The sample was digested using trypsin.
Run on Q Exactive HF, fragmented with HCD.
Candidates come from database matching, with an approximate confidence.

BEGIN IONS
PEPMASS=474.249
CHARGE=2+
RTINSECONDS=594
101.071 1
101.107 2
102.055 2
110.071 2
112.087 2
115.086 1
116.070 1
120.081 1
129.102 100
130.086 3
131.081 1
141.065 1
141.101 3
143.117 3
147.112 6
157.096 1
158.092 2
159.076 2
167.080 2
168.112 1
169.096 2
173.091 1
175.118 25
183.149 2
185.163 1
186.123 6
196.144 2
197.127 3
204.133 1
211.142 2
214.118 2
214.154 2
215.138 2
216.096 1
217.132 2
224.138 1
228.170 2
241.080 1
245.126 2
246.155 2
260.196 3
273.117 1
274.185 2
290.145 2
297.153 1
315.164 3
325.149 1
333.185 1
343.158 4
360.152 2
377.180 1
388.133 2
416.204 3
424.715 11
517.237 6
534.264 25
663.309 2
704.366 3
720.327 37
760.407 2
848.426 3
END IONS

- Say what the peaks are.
  101.11 immonium K, 102.06 immonium E, 112.09 immonium R-NH3, 120.08 immonium F, 158.09 y1-NH3, 175.12 y1, 211.14 b2-NH3, 228.17 b2, 273.12 y2-NH3, 290.15 y2, 297.15 int(KGE-H2O), 315.16 int(KGE), 360.15 int(PFD), 416.20 y7-NH3²⁺, 424.72 y7²⁺, 517.24 y4-NH3, 534.26 y4, 663.31 y5, 720.33 y6, 848.43 y7

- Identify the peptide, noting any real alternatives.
  VKGEPFDR (confidence 99%)

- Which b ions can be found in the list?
  b2.

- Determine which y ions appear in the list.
  y1, y2, y4, y5, y6 and y7.